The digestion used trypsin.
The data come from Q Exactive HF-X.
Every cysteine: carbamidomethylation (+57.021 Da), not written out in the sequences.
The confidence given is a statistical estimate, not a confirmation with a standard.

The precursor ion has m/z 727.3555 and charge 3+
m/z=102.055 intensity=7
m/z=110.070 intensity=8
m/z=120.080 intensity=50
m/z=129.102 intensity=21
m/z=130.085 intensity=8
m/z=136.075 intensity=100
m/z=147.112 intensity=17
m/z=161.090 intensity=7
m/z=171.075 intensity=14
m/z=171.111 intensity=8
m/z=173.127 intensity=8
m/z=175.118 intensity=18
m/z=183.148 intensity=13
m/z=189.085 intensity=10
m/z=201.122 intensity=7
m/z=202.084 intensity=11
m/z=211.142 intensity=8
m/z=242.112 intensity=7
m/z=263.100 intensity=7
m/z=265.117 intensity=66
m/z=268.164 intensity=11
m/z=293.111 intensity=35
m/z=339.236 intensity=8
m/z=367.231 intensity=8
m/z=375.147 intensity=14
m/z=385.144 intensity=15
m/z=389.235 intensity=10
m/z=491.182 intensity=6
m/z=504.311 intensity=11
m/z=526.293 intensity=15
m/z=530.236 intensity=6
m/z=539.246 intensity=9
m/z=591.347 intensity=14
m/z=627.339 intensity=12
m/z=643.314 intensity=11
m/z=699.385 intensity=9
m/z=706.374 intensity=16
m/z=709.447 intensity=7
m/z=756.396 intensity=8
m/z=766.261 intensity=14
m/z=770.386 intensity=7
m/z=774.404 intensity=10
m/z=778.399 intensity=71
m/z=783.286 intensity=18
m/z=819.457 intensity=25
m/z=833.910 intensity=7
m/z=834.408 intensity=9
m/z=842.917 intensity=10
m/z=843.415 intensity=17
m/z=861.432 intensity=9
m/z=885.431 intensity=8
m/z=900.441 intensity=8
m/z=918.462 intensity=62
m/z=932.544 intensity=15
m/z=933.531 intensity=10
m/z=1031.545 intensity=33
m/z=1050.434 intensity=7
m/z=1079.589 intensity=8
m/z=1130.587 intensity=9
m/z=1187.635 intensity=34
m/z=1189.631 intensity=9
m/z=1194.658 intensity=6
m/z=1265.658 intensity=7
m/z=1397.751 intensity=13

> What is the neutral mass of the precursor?
2179.045 Da, from (m/z − 1.00728) × 3.

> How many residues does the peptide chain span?
Number of residues: 19.

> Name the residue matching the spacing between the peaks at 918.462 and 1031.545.
The residue matching the gap of 113.083 is leucine or isoleucine (L/I), residue mass 113.084.

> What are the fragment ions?
| m/z | ion |
|---|---|
| 147.112 | y1 +K |
| 389.235 | y3 +LE |
| 526.293 | y4 +H |
| 627.339 | y5 +T |
| 774.404 | y6 +F |
| 861.432 | y7 +S |
| 918.462 | y8 +G |
| 1031.545 | y9 +I |
| 1130.587 | y10 +V |
| 1187.635 | y11 +G |
| 1397.751 | y13 +PL |
| 699.385 | y13^2 |
| 293.111 | b2 +YE |
| 783.286 | b6 |
| 1050.434 | b9 +PLG |
| 129.102 | y1-H2O |
| 130.085 | y1-NH3 |
| 756.396 | y6-H2O |
| 843.415 | y7-H2O |
| 900.441 | y8-H2O |
| 766.261 | b6-NH3 |
| 265.117 | a2 |
| 171.111 | LG internal |
| 183.148 | PL-CO internal |
| 211.142 | PL internal |
| 263.100 | FD internal |
| 268.164 | PLG internal |
| 367.231 | PLGV internal |
| 491.182 | FDNN internal |
| 102.055 | immonium E |
| 110.070 | immonium H |
| 120.080 | immonium F |
| 136.075 | immonium Y |

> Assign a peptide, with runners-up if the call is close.
YEFDNNPLGVIGSFTHLEK
ID confidence: probable

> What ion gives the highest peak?
The identity of the m/z 136.075 peak is immonium Y: the immonium ion of tyrosine.

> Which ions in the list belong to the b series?
b2, b6 and b9.

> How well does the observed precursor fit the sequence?
The error is -6.4 ppm, given a calculated m/z of 727.3601.